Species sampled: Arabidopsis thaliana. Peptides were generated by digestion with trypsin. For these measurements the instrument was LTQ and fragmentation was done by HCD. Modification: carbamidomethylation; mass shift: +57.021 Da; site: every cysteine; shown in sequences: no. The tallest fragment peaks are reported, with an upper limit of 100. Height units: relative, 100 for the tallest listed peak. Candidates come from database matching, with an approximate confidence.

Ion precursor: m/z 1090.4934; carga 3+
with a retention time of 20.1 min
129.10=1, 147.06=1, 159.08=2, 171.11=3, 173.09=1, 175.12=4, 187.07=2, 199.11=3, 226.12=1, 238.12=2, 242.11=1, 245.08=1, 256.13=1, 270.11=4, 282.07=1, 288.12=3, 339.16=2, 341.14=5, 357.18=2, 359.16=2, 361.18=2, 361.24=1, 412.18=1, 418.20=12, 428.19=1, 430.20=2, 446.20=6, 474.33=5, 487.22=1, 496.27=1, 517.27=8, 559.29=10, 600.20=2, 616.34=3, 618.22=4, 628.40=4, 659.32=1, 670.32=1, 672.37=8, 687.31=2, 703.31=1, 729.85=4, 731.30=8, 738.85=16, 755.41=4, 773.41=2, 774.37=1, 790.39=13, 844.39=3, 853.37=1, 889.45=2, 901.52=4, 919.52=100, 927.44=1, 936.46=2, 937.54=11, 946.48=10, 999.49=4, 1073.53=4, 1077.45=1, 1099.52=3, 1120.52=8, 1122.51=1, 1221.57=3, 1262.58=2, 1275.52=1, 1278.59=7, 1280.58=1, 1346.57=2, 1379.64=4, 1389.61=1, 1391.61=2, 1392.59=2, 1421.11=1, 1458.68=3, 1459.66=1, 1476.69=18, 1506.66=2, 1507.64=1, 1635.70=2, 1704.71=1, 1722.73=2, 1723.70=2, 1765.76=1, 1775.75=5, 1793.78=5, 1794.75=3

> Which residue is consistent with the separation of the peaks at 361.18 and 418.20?
It works out to 57.02, which fits glycine (G) (residue mass 57.02).

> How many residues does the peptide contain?
The peptide has 31 residues.

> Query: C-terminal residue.
Arginine (R)

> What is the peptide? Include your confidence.
DATAAGVNVHYYEDEATPTGTCGVCVLGGER
Confidence: very likely

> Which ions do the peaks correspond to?
790.39 y7, 418.20 y4, 946.48 y9, 341.14 b4-H2O, 270.11 b3-H2O, 175.12 y1, 1099.52 b11, 288.12 b3, 936.46 b10, 430.20 b5, 187.07 b2, 1262.58 b12, 1635.70 b15, 357.18 TPTG internal, 889.45 y8, 1506.66 b14, 359.16 b4, 159.08 a2, 1391.61 b13, 687.31 b13-H2O++, 361.18 y3, 238.12 PTG-H2O internal, 256.13 PTG internal, 412.18 b5-H2O, 487.22 b6, 1077.45 y20-NH3++